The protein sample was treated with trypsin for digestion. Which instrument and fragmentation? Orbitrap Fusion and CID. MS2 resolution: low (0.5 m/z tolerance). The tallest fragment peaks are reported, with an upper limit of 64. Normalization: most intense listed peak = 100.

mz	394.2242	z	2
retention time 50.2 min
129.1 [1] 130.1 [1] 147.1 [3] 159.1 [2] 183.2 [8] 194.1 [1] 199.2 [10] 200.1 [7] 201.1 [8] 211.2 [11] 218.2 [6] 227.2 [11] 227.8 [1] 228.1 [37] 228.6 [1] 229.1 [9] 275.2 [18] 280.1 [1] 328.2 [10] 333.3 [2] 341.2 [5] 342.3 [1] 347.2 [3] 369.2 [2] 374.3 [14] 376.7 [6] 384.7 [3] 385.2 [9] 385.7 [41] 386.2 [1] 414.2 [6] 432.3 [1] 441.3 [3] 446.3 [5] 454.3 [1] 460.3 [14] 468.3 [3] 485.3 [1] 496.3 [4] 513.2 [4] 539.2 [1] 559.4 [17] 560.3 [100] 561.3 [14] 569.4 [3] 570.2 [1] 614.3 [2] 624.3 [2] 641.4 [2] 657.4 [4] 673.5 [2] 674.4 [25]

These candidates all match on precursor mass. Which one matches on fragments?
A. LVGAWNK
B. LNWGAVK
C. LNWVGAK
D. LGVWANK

Option C.

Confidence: firm
Peak annotations:
y5	560.3
parent-H2O²⁺	385.7
b2	228.1
y6	674.4
y3	275.2
y5 13C	561.3
y4	374.3
b2-NH3	211.2
y2-NH3	201.1
b3	414.2
y2	218.2
b4	513.2
y6-NH3	657.4
b4-NH3	496.3
y1	147.1
b6-NH3	624.3